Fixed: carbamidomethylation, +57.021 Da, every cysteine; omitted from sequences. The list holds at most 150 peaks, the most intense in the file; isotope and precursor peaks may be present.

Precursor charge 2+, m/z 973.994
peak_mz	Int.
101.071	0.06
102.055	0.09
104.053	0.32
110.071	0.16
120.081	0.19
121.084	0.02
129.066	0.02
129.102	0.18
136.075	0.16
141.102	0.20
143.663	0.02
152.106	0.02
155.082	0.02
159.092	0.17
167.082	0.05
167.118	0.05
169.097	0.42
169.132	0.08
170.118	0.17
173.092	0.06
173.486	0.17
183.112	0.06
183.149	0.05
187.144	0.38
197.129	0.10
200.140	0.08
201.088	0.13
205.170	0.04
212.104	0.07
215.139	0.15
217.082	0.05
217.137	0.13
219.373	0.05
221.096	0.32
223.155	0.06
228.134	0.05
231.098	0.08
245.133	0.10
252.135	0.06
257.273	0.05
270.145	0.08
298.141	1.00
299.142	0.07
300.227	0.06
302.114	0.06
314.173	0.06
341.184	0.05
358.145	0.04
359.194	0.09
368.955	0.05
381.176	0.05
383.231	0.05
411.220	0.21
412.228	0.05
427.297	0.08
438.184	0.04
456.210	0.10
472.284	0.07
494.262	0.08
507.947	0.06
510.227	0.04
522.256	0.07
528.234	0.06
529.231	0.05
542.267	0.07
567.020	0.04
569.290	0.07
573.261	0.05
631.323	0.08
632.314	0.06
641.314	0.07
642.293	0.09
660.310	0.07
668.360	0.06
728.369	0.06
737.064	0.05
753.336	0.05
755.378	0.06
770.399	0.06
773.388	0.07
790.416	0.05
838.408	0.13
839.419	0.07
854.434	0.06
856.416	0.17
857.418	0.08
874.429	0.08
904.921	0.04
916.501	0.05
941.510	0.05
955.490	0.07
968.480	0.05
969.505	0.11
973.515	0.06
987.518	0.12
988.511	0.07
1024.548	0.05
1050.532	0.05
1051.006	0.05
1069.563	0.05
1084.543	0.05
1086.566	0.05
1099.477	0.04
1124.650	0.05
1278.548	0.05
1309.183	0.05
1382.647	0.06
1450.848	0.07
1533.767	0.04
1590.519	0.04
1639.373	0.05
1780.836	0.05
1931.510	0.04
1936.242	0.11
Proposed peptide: TIWDGSK[hydroxyisobutyryl]LVTEPAEIMA [strong, 90%]
Calculated monoisotopic mass: 1945.9707 Da
Share of listed intensity explained: 37%
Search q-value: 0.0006
Protein match: Adenylyl cyclase-associated protein 2 (Cap2, Q9CYT6)
Stretches of unproven order: T1-I2, W3-G5, T10-E11, P12-I15, M16-A17
Labelled peaks: imm(E) = 102.06; imm(M) = 104.05; imm(W) = 159.09; a2 = 187.14; b2-18 = 197.13; b2 = 215.14; y2 = 221.10; int EPA = 298.14; int EPA isotope = 299.14; int AEI = 314.17; int GSK[hydroxyisobutyryl]-18 = 341.18; int GSK[hydroxyisobutyryl] = 359.19; b8^2+ = 494.26; int PAEIM = 542.27; b5 = 573.26; y6 = 631.32; b6-18 = 642.29; b6 = 660.31; b7-18 = 856.42; b7-18 isotope = 857.42; b7 = 874.43; b8-18 = 969.51; b8 = 987.52; b9-17 = 1069.56; b9 = 1086.57

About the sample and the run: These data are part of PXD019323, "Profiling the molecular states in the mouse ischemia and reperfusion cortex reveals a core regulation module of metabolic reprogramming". Species: Mus musculus. Digestion: trypsin. Instrument: Q Exactive Plus (fragmentation by HCD).